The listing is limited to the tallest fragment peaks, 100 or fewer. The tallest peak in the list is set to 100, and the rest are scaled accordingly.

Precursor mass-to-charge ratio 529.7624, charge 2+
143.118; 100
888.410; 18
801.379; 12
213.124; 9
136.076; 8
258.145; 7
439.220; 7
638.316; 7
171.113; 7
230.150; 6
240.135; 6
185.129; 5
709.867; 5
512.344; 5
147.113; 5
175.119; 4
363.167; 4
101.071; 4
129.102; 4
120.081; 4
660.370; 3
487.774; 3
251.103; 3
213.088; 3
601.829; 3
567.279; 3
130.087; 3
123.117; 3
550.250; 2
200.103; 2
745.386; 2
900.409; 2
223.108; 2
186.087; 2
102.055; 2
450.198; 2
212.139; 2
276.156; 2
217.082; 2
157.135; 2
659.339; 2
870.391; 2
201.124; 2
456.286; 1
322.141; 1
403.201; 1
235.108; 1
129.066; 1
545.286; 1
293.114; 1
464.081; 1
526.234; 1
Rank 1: [Carbamidomethyl]-ISYAQYEK [0.85]
Modified residues: carbamidomethylation on the N-terminus | Molecular formula: C48H71N11O16 | Monoisotopic mass: 1057.5080 Da | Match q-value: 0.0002 | Protein's organism: Homo sapiens | Measured neutral mass: 1057.510 Da | Order not fixed by the main ion series: none
Identified fragments:
147.11: y1+ +K
276.16: y2+ +E
439.22: y3+ +Y
567.28: y4+ +Q
638.32: y5+ +A
801.38: y6+ +Y
888.41: y7+ +S
171.11: b1+ +[Carbamidomethyl]-I
258.15: b2+ +S
129.10: y1-H2O+
130.09: y1-NH3+
550.25: y4-NH3+
240.14: b2-H2O+
403.20: b3-H2O+
143.12: a1+
230.15: a2+
200.10: int AQ
223.11: int SY-CO
235.11: int YA
251.10: int SY
293.11: int YE
322.14: int SYA
363.17: int YAQ
450.20: int SYAQ
526.23: int YAQY
101.07: imm Q
102.06: imm E
136.08: imm Y

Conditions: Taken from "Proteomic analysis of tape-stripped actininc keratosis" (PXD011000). Origin (species): Homo sapiens. The sample: material: skin stratum corneum (tape strip); clinical group: actinic keratosis lesion. The enzyme used for digestion was trypsin. The instrument in this experiment was Q Exactive; ions were fragmented by HCD.